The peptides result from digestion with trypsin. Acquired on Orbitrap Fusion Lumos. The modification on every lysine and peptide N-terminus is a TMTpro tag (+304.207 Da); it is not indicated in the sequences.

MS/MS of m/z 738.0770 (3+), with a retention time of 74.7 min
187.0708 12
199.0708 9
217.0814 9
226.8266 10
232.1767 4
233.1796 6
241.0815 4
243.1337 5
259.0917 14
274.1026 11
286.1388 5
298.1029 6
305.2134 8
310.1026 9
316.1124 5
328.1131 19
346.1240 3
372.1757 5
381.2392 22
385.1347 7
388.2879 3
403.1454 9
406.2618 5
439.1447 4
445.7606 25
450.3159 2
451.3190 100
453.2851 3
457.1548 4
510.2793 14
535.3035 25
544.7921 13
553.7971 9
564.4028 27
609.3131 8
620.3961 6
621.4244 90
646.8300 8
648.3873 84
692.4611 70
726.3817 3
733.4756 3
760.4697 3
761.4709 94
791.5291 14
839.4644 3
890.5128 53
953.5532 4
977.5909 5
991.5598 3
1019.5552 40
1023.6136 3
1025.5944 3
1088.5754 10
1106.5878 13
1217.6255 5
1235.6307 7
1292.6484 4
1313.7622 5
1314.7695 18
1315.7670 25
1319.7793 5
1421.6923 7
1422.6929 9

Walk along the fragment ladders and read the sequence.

Precursor (3+) at m/z 738.0770: neutral mass 2211.209 Da.

Reading the y ions from the C-terminus, with water plus a proton (19.018) as the start:
y1 451.3190: +432.3012 = K(+304.21)
y2 564.4028: +113.0838 = L/I
y3 621.4244: +57.0216 = G
y4 692.4611: +71.0367 = A
y5 791.5291: +99.0680 = V
y? 977.5909: +186.0618 = a gap consistent with W, or A + D, or E + G
The gap from the last y ion to the whole peptide (MH+) is 1234.63, which corresponds to a stretch of undetermined residues

b series, read from the N-terminus, starting from a proton (1.007):
b1 406.2618: +405.2545 = T with the terminal +304.21
b2 535.3035: +129.0417 = E
b3 648.3873: +113.0838 = L/I
b4 761.4709: +113.0836 = L/I
b5 890.5128: +129.0419 = E
b6 1019.5552: +129.0424 = E
b7 1106.5878: +87.0326 = S
b8 1235.6307: +129.0429 = E
b9 1292.6484: +57.0177 = G
b10 1421.6923: +129.0439 = E

We match the spectrum to TEIIEESEGEVAGIK, calculated mass 2211.213 Da. Telling L from I takes more than these masses.

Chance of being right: 99%
Peak assignments: int EG (187.0708), int ES-H2O (199.0708), int ES (217.0814), int EE-H2O (241.0815), int EI (243.1337), int EE (259.0917), int SEG (274.1026), int GEV (286.1388), int EGE-H2O (298.1029), tag ion (305.2134), int EGE (316.1124), int EES-H2O (328.1131), int EES (346.1240), int IEE (372.1757), int ESEG (403.1454), b1 (406.2618), y1 (451.3190), b2 (535.3035), y2 (564.4028), a3 (620.3961), y3 (621.4244), b3 (648.3873), y4 (692.4611), y11²⁺ (726.3817), a4 (733.4756), b4 (761.4709), y5 (791.5291), y13²⁺ (839.4644), b5 (890.5128), y7 (977.5909), a6 (991.5598), b6 (1019.5552), b7-H2O (1088.5754), b7 (1106.5878), b8-H2O (1217.6255), b8 (1235.6307), b9 (1292.6484), b10 (1421.6923), b10 13C (1422.6929)